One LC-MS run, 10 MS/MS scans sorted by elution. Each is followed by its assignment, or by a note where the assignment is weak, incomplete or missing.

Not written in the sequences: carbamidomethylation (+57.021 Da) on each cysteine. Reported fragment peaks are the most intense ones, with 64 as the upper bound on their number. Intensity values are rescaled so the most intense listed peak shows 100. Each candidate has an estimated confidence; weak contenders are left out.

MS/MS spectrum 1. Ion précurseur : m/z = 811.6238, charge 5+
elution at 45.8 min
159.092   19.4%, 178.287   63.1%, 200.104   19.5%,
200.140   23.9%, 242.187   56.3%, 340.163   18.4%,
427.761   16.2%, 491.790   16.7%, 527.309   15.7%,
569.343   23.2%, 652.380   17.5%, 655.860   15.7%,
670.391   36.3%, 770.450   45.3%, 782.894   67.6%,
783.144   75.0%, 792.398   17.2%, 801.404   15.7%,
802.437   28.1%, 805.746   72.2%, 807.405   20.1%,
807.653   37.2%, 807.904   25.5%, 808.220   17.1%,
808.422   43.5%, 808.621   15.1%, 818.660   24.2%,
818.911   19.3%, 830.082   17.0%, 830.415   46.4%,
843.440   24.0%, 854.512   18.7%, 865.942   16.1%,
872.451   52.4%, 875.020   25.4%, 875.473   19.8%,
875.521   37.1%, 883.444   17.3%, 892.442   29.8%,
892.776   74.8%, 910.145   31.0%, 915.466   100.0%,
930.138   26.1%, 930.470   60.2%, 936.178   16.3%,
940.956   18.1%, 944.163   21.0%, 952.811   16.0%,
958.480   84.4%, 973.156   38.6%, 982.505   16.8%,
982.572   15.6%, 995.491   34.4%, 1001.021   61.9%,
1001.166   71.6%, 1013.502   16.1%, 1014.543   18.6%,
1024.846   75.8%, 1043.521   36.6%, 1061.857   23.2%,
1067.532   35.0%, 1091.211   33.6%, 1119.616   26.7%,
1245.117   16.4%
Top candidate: AKNALATIAQAQEESLGDNKPADDLLNLEGVDRDLAFK [90%]
PTMs: none
Elemental formula: C174H285N49O62
Error: +4.2 ppm
Species: Escherichia coli
Measured neutral mass: 4053.083 Da
Identified fragments: 915.466 [y25^3]; 958.480 [y26^3]; 1024.846 [y28^3]; 805.746 [y22^3]; 1001.166 [y27^3]; 1001.021 [y18^2]; 872.451 [y24^3]; 808.422 [precursor-NH3^5 13C]; 670.391 [b7]; 1067.532 [y29^3]; 1091.211 [y30^3]; 843.440 [y23^3]; 200.140 [b2]; 569.343 [b6]; 854.512 [b9]; 652.380 [b7-H2O]; 808.220 [precursor-NH3^5]; 491.790 [b10^2]; 427.761 [b9^2]; 527.309 [b11^2]; 655.860 [b13^2]; 982.572 [b10]; 808.621 [precursor-NH3^5 13C2]

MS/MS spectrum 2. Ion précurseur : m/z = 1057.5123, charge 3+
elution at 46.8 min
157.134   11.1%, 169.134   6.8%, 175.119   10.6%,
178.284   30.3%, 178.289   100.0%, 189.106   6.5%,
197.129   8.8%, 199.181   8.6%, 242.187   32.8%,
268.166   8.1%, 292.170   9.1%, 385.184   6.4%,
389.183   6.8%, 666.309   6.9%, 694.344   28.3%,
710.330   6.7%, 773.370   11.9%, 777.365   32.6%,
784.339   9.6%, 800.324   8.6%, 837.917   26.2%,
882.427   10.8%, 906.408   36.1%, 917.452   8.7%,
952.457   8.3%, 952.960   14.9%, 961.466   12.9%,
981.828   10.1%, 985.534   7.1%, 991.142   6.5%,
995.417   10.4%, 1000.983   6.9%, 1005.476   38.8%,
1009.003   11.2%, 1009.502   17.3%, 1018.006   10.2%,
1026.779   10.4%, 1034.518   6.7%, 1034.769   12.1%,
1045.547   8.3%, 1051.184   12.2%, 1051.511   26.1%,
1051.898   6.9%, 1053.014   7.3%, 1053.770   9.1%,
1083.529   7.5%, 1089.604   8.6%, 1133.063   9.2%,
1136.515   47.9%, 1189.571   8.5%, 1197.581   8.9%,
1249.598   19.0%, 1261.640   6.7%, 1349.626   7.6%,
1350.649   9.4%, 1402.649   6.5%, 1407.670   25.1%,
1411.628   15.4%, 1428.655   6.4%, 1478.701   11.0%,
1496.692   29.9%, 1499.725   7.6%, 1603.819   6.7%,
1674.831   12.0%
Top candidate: LIDYGFHAPTM(ox)SFPVAGTLMVEPTESESK [90%]
PTMs: oxidation on M11
Elemental formula: C142H216N32O46S2
Error: +5.1 ppm
Species: Escherichia coli
Measured neutral mass: 3169.515 Da
Identified fragments: 1136.515 [y10]; 1005.476 [y9]; 906.408 [y8]; 777.365 [y7]; 1496.692 [b13]; 837.917 [y16^2]; 1051.511 [precursor-H2O^3]; 1407.670 [y13]; 1249.598 [y11]; 1009.502 [b19-H2O^2 13C]; 952.960 [b18-H2O^2 13C]; 961.466 [b18^2]; 1674.831 [y16]; 1009.003 [b19-H2O^2]; 1478.701 [y14]; 882.427 [b16^2]; 1018.006 [b19^2]; 1350.649 [y12]; 1133.063 [b21^2]; 1197.581 [b22^2]; 197.129 [int. PV]; 917.452 [b8]; 199.181 [a2]; 952.457 [b18-H2O^2]; 268.166 [int. PVA]; 1349.626 [b12]; 1083.529 [b20^2]; 666.309 [b12-H2O^2]; 389.183 [y7^2]; 169.134 [int. PV-CO]

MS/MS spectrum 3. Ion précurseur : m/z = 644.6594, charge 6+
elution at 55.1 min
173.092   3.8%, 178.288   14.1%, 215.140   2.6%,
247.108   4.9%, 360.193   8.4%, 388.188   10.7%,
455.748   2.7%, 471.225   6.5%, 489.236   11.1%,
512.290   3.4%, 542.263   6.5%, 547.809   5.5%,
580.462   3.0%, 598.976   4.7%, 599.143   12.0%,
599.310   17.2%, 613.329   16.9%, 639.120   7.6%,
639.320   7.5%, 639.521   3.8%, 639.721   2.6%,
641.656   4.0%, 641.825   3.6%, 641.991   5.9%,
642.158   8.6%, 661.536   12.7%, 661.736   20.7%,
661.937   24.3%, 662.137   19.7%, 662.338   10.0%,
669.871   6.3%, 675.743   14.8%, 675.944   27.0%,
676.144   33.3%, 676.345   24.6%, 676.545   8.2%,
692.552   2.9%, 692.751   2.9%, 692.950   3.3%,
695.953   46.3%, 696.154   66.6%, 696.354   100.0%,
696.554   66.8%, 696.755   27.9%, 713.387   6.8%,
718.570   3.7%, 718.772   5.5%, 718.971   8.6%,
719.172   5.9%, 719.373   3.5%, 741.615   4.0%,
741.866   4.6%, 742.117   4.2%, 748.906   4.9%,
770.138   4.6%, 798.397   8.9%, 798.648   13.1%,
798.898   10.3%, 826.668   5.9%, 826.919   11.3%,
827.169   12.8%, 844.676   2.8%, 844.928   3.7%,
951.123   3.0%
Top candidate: (pyro)-QYITALNIIHYMHDKYSYEASLMALHDRDVIR [90%]
PTMs: cyclisation to pyroglutamate on the N-terminus
Elemental formula: C174H264N46O50S2
Error: +4.0 ppm
Species: Escherichia coli
Measured neutral mass: 3861.913 Da
Identified fragments: 599.310 [y30^6 13C2]; 613.329 [y10^2]; 599.143 [y30^6 13C]; 489.236 [b4]; 388.188 [b3]; 642.158 [precursor-NH3^6 13C2]; 360.193 [a3]; 713.387 [y12^2]; 471.225 [b4-H2O]; 542.263 [b5-H2O]; 669.871 [y11^2]; 641.991 [precursor-NH3^6 13C]; 547.809 [y9^2]; 247.108 [a2]; 748.906 [y13^2]; 598.976 [y30^6]; 641.656 [precursor-H2O^6]; 641.825 [precursor-NH3^6]; 512.290 [y8^2]; 455.748 [y7^2]

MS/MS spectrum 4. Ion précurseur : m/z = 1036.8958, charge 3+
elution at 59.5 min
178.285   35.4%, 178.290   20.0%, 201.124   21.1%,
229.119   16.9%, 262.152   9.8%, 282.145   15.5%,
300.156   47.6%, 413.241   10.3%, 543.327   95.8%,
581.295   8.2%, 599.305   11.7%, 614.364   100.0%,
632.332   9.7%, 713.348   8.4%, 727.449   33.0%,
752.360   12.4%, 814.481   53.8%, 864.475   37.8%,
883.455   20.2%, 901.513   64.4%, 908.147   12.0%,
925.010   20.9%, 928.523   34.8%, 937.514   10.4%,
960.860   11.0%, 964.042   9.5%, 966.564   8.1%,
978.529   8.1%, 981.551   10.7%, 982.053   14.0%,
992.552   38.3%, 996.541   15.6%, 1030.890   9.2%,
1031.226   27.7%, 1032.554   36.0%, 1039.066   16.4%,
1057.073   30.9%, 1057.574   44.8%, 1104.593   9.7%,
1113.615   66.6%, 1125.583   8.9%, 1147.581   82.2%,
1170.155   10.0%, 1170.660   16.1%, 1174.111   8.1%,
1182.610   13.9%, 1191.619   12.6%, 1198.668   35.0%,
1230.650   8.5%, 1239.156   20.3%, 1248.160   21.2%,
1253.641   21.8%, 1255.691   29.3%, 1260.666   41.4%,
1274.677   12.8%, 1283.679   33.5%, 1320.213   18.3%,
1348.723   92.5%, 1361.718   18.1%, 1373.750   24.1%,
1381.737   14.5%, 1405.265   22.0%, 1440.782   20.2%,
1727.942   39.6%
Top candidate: EVALGENGIIEGAKPGTVLIDMSSIAPLASR [99%]
PTMs: none
Elemental formula: C135H230N36O45S
Error: +3.8 ppm
Species: Escherichia coli
Measured neutral mass: 3107.666 Da
Identified fragments: 614.364 [y6]; 543.327 [y5]; 1348.723 [y27^2]; 1147.581 [y11]; 1113.615 [y22^2]; 901.513 [y9]; 814.481 [y8]; 300.156 [b3]; 1057.574 [y21^2 13C]; 1260.666 [y12]; 1727.942 [y17]; 992.552 [y20^2]; 864.475 [y17^2]; 1032.554 [y10]; 1198.668 [y24^2]; 928.523 [y18^2]; 1283.679 [b26^2]; 727.449 [y7]; 1057.073 [y21^2]; 1255.691 [y25^2]; 1031.226 [precursor-NH3^3]; 1373.750 [y13]; 1405.265 [y28^2]; 1253.641 [b13]; 1248.160 [b25^2]; 201.124 [a2]; 925.010 [b19^2]; 1239.156 [b25-H2O^2]; 1440.782 [y29^2]; 883.455 [b9]; 1320.213 [y26^2]; 229.119 [b2]; 1039.066 [b21^2]; 1170.660 [y23^2 13C]; 996.541 [b10]; 282.145 [b3-H2O]; 1381.737 [b14]; 982.053 [b20^2 13C]; 1182.610 [b12]; 1274.677 [b26-H2O^2]; 1191.619 [b24^2]; 752.360 [b8-H2O]; 599.305 [b6]; 960.860 [y29^3]; 981.551 [b20^2]; 413.241 [b4]; 1170.155 [y23^2]; 262.152 [y2]; 1104.593 [b22^2]; 964.042 [y19^2]; 1030.890 [precursor-H2O^3]; 1125.583 [b11]; 713.348 [b7]; 581.295 [b6-H2O]; 978.529 [b10-H2O]

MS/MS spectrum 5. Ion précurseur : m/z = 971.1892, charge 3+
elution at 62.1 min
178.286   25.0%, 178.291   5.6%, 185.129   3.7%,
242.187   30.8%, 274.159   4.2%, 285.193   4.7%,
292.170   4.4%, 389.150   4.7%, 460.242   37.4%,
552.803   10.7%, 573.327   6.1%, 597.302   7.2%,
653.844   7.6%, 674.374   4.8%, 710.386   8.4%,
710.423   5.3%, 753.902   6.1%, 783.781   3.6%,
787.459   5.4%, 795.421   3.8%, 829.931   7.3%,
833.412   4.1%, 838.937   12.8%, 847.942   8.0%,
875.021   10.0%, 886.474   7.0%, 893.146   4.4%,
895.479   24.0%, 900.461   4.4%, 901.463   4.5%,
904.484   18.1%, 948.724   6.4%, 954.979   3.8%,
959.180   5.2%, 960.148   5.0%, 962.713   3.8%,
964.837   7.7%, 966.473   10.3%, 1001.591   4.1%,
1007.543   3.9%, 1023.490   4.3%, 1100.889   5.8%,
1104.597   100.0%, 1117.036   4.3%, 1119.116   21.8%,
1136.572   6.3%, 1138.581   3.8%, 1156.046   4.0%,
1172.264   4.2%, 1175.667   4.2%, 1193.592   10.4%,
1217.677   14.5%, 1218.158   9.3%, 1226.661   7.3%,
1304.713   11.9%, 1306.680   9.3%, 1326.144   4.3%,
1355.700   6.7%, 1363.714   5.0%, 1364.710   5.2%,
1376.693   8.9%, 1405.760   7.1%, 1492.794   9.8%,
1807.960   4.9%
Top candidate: GHSNIQGLTDLGLLSTSLPGYLTLPSEK [99%]
PTMs: none
Elemental formula: C129H211N33O43
Error: +4.1 ppm
Species: Escherichia coli
Measured neutral mass: 2910.546 Da
Identified fragments: 1104.597 [y10]; 460.242 [y4]; 895.479 [b18-H2O^2]; 904.484 [b18^2]; 1217.677 [y11]; 838.937 [b17-H2O^2]; 1304.713 [y12]; 552.803 [y10^2]; 1193.592 [b12]; 1492.794 [y14]; 1306.680 [b13]; 1218.158 [b24-NH3^2]; 710.386 [b14^2]; 847.942 [b17^2]; 653.844 [b13^2]; 1226.661 [b24^2]; 597.302 [b12^2]; 1405.760 [y13]; 1136.572 [b11]; 753.902 [b15^2]; 573.327 [y5]; 787.459 [y7]; 1807.960 [b18]; 674.374 [y6]; 1023.490 [b10]; 1007.543 [y9]; 795.421 [b16-H2O^2]

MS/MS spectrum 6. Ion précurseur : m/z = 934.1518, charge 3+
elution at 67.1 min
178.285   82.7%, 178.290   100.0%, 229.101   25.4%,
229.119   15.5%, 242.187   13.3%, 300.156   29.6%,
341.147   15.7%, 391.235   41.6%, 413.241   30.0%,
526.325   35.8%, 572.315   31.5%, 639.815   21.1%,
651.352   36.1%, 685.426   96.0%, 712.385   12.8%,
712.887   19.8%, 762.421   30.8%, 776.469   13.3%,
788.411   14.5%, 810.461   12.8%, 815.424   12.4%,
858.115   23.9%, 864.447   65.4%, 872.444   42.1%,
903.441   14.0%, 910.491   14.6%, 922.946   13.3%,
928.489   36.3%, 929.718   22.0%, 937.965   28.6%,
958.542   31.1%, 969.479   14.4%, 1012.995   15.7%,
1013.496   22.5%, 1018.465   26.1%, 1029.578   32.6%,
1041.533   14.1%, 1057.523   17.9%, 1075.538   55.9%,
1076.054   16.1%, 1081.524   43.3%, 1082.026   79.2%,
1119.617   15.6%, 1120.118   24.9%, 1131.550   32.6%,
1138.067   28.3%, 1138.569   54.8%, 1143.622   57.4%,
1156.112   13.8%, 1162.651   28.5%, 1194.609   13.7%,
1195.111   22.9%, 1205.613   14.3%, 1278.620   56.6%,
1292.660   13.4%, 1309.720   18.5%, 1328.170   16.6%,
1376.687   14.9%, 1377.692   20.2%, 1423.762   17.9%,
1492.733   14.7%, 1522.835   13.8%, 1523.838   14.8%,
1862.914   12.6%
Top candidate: LDALLIHSGELFNVFLDDHPYPFK [99%]
PTMs: none
Elemental formula: C134H194N30O36
Error: +2.3 ppm
Species: Escherichia coli
Measured neutral mass: 2799.434 Da
Identified fragments: 1082.026 [y18^2 13C]; 1278.620 [y10]; 1138.569 [y19^2 13C]; 1081.524 [y18^2]; 391.235 [y3]; 651.352 [y5]; 526.325 [b5]; 1131.550 [y9]; 413.241 [b4]; 300.156 [b3]; 1162.651 [b11]; 1138.067 [y19^2]; 1018.465 [y8]; 858.115 [y22^3]; 1195.111 [y20^2 13C]; 1013.496 [y17^2 13C]; 639.815 [y10^2]; 1377.692 [y11]; 712.887 [b13^2 13C]; 1309.720 [b12]; 1423.762 [b13]; 1012.995 [y17^2]; 229.119 [b2]; 1523.838 [b14 13C]; 788.411 [y6]; 969.479 [y16^2]; 1205.613 [b21^2]; 903.441 [y7]; 1522.835 [b14]; 1194.609 [y20^2]; 776.469 [b7]; 712.385 [b13^2]; 1862.914 [y15-H2O]

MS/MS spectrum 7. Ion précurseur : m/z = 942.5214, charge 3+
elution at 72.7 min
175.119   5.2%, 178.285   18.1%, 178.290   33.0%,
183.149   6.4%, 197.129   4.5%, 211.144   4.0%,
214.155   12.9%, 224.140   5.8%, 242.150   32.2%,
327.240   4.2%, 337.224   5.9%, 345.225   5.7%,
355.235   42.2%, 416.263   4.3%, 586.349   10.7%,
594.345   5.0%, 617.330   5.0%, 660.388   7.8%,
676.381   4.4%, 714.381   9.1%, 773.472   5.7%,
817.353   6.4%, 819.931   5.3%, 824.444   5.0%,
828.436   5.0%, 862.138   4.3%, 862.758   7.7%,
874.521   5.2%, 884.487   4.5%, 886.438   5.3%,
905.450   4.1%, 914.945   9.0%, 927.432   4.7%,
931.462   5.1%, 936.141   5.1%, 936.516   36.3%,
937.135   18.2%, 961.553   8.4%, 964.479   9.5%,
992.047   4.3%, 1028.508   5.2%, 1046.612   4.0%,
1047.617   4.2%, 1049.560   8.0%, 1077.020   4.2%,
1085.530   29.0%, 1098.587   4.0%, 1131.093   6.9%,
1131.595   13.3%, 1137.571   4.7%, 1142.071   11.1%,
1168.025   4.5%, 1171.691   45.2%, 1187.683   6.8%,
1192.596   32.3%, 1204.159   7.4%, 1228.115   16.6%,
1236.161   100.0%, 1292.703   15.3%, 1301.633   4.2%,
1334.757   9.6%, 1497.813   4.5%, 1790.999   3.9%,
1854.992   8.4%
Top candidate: QLLPIYDKPM(ox)IYYPLSTLMLAGIR [99%]
PTMs: oxidation on M10
Elemental formula: C133H213N29O34S2
Error: +5.4 ppm
Species: Escherichia coli
Measured neutral mass: 2824.542 Da
Identified fragments: 1236.161 [y21^2]; 1171.691 [y11]; 355.235 [b3]; 936.516 [precursor-H2O^3]; 242.150 [b2]; 1292.703 [y22^2]; 1131.595 [y19^2 13C]; 214.155 [a2]; 586.349 [y11^2]; 1334.757 [y12]; 714.381 [int. PIYDKP]; 961.553 [y9]; 1854.992 [y16]; 1049.560 [y18^2]; 660.388 [y6]; 1204.159 [y21-CH4SO^2]; 1131.093 [y19^2]; 183.149 [int. LP-CO]; 337.224 [b3-H2O]; 224.140 [b2-H2O]; 773.472 [y7]; 345.225 [y3]; 874.521 [y8]; 175.119 [y1]; 617.330 [int. PIYDK]; 824.444 [y21^3]; 1497.813 [y13]; 416.263 [y4]; 992.047 [y17^2]; 862.138 [y22^3]; 327.240 [a3]; 211.144 [int. LP]; 1790.999 [y16-CH4SO]

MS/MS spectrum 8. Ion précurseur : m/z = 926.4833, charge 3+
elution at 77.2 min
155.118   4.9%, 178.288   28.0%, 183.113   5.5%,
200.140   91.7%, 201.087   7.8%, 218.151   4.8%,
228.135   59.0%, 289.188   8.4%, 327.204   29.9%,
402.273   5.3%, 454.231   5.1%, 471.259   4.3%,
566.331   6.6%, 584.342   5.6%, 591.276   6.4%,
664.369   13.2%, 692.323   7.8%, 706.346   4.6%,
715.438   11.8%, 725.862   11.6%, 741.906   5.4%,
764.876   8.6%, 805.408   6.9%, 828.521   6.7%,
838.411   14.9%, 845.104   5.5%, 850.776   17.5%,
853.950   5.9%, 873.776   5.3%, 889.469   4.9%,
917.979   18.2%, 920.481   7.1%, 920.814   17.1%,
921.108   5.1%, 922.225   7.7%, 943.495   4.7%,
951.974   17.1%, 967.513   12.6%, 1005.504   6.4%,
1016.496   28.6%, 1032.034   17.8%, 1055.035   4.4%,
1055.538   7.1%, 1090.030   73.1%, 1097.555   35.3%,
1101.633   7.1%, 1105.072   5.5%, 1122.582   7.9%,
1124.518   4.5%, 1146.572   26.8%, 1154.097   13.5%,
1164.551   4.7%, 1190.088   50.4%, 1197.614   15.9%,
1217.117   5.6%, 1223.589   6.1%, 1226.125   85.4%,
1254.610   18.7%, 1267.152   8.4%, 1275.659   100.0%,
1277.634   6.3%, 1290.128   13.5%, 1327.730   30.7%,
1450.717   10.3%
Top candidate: NIVGSLMEVGAHNQPESWIAELLAAK [99%]
PTMs: none
Elemental formula: C123H197N33O38S
Error: +2.3 ppm
Species: Escherichia coli
Measured neutral mass: 2776.428 Da
Identified fragments: 1275.659 [y24^2]; 200.140 [a2]; 1226.125 [y23^2]; 228.135 [b2]; 1097.555 [y20^2]; 1327.730 [y12]; 327.204 [b3]; 917.979 [y17^2]; 1032.034 [y19^2]; 850.776 [y24^3]; 920.814 [precursor-NH3^3]; 1197.614 [y22^2]; 1154.097 [y21^2]; 664.369 [y12^2]; 967.513 [y18^2]; 715.438 [y7]; 725.862 [b14^2]; 1450.717 [b14]; 1267.152 [y24-NH3^2]; 289.188 [y3]; 201.087 [int. AE]; 920.481 [precursor-H2O^3]; 1101.633 [y10]; 828.521 [y8]; 566.331 [b6-H2O]; 853.950 [y15^2]; 584.342 [b6]; 1217.117 [y23-H2O^2]; 402.273 [y4]; 454.231 [b5-NH3]; 889.469 [y16^2]; 218.151 [y2]; 943.495 [b9]; 471.259 [b5]

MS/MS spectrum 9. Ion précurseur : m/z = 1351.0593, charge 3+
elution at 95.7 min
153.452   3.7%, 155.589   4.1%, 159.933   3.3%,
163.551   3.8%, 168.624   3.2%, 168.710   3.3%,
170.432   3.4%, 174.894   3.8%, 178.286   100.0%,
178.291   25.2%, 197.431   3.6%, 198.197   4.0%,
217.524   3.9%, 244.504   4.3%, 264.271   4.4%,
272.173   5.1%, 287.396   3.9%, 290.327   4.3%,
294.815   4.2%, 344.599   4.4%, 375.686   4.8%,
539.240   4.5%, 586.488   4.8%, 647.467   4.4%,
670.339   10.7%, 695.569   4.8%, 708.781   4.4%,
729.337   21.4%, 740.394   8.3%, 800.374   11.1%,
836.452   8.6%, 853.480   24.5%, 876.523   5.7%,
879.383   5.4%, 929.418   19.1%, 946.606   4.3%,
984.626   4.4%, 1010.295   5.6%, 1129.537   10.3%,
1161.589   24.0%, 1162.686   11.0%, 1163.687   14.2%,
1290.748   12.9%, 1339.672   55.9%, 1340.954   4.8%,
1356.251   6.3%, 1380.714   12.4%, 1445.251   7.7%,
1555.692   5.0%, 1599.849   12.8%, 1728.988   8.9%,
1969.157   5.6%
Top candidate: DVAVLNQLPLVQPEIVPVGATIDDTLPITVEAPEACPR via the M+1 peak [85%]
PTMs: only the fixed ones
Elemental formula: C180H297N45O58S
Measured neutral mass: 4050.156 Da (M+1 peak)
Identified fragments: 1339.672 [y12]; 853.480 [b8]; 1161.589 [y22^2]; 729.337 [y6]; 929.418 [y8]; 1163.687 [b11 13C]; 1290.748 [b12]; 1380.714 [y26^2]; 800.374 [y7]; 1162.686 [b11]; 670.339 [y12^2]; 1129.537 [y10]; 1728.988 [b16]; 836.452 [b8-NH3]; 740.394 [b7]; 272.173 [y2]

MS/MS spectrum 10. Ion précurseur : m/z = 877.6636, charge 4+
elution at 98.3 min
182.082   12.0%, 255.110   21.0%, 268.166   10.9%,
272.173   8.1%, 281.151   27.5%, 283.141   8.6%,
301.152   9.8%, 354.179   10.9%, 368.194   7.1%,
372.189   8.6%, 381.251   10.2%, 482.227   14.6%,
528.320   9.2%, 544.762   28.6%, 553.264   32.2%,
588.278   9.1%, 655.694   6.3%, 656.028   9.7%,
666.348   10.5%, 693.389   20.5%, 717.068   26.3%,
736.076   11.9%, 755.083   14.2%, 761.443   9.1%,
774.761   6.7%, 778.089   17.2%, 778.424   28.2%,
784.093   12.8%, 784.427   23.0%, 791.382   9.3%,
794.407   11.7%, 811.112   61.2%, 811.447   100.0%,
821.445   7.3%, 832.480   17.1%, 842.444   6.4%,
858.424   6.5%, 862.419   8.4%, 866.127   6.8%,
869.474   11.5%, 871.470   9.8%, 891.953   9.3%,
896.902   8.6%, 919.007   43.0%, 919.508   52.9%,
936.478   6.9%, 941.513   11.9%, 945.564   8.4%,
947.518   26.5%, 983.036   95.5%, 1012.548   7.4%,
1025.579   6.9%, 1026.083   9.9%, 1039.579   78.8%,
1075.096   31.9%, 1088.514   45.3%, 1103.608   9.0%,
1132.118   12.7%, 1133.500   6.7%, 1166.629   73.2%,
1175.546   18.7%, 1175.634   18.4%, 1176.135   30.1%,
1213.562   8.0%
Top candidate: FMSDASIYAFLSMEQAIADAGLSPEAYQNNPR [60%]
Measured neutral mass: 3506.625 Da
Identified fragments: 1088.514 [y9]; 544.762 [y9^2]; 1175.546 [y10]; 791.382 [y6]; 588.278 [y10^2]; 862.419 [y7]; 272.173 [y2]; 1133.500 [b10]; 858.424 [y16^2]

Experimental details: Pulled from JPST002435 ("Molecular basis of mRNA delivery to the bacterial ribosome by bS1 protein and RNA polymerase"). The origin of the sample is Escherichia coli. The sample: fraction: peptide SEC fraction 6. Digest: trypsin. Instrument: Orbitrap Fusion Lumos, HCD.